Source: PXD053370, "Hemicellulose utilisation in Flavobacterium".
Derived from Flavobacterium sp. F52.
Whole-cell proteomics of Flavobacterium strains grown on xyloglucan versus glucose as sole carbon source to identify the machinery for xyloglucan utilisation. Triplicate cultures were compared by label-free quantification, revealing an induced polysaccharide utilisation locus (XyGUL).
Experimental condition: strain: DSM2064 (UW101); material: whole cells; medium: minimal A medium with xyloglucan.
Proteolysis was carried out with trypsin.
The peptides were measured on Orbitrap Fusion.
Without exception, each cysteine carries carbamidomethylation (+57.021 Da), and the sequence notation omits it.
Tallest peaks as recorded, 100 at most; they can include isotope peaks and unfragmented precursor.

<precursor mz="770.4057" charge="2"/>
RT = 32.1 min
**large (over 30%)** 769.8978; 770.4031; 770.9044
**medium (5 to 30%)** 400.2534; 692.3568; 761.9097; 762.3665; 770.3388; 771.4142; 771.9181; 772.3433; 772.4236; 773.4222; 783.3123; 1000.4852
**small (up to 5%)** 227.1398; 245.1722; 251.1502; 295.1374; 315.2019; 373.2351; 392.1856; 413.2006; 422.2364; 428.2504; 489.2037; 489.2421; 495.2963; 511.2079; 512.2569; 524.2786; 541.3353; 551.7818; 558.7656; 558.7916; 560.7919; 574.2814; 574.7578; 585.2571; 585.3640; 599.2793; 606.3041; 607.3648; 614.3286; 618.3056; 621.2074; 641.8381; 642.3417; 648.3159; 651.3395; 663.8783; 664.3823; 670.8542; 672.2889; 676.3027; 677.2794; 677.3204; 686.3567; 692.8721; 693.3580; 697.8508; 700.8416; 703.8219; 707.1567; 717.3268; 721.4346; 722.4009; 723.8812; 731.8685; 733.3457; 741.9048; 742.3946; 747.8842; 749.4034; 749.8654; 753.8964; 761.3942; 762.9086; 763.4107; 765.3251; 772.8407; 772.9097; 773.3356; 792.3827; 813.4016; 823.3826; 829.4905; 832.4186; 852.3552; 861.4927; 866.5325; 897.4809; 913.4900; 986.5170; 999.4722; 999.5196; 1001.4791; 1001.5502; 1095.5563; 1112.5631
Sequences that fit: {"GVTGILYDDSMLKK": "90%"}
Chemical formula: C68H114N16O22S | Calculated monoisotopic mass: 1538.8014 Da | Measured neutral mass: 1538.797 Da
Ion assignments: 999.4722 = y8; 1112.5631 = y9; 641.8381 = y11++; 692.3568 = y12++; 741.9048 = y13++; 428.2504 = b5; 541.3353 = b6; 1095.5563 = y9-NH3; 400.2534 = a5; 761.3942 = prec-H2O++; 761.9097 = prec-NH3++; 770.4031 = prec++; 642.3417 = y11++ M+1; 770.9044 = prec++ M+1